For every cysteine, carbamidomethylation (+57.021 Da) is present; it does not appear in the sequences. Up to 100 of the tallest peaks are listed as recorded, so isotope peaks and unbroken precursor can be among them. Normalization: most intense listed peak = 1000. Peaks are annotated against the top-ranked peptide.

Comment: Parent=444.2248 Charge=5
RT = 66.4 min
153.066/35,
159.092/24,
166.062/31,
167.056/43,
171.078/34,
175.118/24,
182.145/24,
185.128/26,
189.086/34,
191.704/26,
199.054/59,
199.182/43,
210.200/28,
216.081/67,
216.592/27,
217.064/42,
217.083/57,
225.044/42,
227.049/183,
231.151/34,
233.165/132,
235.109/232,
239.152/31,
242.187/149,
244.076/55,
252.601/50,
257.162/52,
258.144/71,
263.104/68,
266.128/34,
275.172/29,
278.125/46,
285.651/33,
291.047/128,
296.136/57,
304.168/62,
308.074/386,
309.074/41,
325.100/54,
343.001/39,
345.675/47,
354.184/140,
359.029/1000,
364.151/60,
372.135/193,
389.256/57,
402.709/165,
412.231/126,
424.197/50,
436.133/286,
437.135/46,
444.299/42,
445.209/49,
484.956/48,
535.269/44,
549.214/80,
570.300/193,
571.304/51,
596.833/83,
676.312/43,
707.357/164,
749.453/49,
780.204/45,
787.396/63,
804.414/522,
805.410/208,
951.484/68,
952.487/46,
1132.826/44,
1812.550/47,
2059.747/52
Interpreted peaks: 275.172 = y2+ +QK | 412.231 = y3+ +H | 570.300 = y5+ +SA | 285.651 = y5++ | 707.357 = y6+ +H | 354.184 = y6++ | 804.414 = y7+ +P | 402.709 = y7++ | 951.484 = y8+ +F | 596.833 = y10++ +LK | 308.074 = b2+ +CM(ox) | 436.133 = b3+ +Q | 549.214 = b4+ +L | 257.162 = y2-H2O+ | 258.144 = y2-NH3+ | 244.076 = b2-CH4SO+ | 372.135 = b3-CH4SO+ | 278.125 = internal HSA-H2O | 296.136 = internal HSA | 364.151 = internal TDF | 389.256 = internal LKF | 424.197 = internal SAHQ | 309.074 = b2+ isotope | 437.135 = b3+ isotope | 571.304 = y5+ isotope | 805.410 = y7+ isotope | 952.487 = y8+ isotope
Assignment: CM(ox)QLTDFILKFPHSAHQK (prob. 99%)
Modifications: oxidation on M2 | Molecular formula: C99H153N27O27S2 | Theoretical neutral mass: 2216.0871 Da | Share of listed intensity explained: 49% | Source protein: Large ribosomal subunit protein eL14 (RPL14, P50914) | Protein's organism: Homo sapiens | Order taken from the database: C1-M2, T5-I8, L9-K10, S14-A15, Q17-K18

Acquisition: The sample was obtained from Homo sapiens. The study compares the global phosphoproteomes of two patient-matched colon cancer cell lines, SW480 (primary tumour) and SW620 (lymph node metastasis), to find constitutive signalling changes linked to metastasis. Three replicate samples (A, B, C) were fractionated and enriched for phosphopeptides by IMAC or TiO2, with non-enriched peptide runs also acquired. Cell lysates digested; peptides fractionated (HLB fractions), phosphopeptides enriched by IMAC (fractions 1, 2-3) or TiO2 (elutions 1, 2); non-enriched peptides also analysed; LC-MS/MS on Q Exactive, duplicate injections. Sample details: material: cultured colon cancer cells; method: Q Exactive LC-MS/MS. For digestion, trypsin was used. Which fragmentation method? HCD.